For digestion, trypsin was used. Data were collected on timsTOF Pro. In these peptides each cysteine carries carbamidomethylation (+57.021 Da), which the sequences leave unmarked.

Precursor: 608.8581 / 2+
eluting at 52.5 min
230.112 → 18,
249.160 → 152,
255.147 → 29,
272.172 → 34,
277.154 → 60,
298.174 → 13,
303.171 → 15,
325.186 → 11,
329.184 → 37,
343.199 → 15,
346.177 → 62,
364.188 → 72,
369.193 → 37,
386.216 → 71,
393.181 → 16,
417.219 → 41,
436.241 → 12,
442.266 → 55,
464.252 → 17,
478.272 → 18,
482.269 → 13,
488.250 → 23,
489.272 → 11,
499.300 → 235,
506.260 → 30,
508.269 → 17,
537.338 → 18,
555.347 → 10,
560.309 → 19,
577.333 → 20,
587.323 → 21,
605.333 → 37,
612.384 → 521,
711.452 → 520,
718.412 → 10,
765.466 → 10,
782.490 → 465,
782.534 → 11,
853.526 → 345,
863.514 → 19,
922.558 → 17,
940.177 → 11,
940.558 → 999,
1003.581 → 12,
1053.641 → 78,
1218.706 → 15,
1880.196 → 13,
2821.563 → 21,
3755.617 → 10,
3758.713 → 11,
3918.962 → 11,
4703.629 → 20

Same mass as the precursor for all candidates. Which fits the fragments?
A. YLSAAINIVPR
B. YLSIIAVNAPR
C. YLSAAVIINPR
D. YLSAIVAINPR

C; YLSAAVIINPR.

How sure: 99%
Matched peaks: internal SAA 230.112; a_2 249.160; y_2-17 255.147; y_2 272.172; b_2 277.154; internal INP 325.186; internal SAAV 329.184; internal LSAA 343.199; b_3-18 346.177; b_3 364.188; y_3-17 369.193; y_3 386.216; b_4-18 417.219; y_4-17 482.269; b_5-18 488.250; y_4 499.300; b_5 506.260; a_6 577.333; b_6-18 587.323; b_6 605.333; y_5 612.384; y_6 711.452; b_7 718.412; y_7-17 765.466; y_7 782.490; y_8 853.526; y_9 940.558; y_10 1053.641